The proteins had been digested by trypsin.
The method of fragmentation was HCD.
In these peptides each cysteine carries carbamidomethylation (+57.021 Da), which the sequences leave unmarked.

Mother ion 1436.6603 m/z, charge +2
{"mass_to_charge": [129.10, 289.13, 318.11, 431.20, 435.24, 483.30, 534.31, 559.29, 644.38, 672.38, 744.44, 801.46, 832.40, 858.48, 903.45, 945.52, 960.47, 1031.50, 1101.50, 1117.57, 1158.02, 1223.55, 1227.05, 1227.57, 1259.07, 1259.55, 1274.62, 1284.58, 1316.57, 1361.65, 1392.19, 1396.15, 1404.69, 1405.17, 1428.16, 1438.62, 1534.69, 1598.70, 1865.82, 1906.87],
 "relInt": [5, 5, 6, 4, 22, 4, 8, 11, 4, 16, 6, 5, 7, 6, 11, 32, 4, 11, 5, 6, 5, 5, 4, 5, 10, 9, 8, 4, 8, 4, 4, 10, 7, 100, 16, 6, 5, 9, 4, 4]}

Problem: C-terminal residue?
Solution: Lysine [K].

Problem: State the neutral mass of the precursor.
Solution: The calculation (m/z − 1.00728) × 2 returns 2871.306 Da.

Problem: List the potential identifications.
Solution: IKDAMICAGASGVSSCM[+15.9949]GDSGGPLVCKK (confident)

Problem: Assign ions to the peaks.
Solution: y3 at 435.24, y4 at 534.31, y6 at 744.44, y7 at 801.46, y8 at 858.48, y9 at 945.52, y11 at 1117.57, y15 at 1598.70, b5 at 559.29, b6 at 672.38, b7 at 832.40, b8 at 903.45, b9 at 960.47, b10 at 1031.50, b13 at 1274.62, b14 at 1361.65, y1-H2O at 129.10, y15-CH4SO at 1534.69, b11-NH3 at 1101.50, a6 at 644.38, parent-NH3++ at 1428.16, internal CK at 289.13, internal DAM at 318.11, internal DAMI at 431.20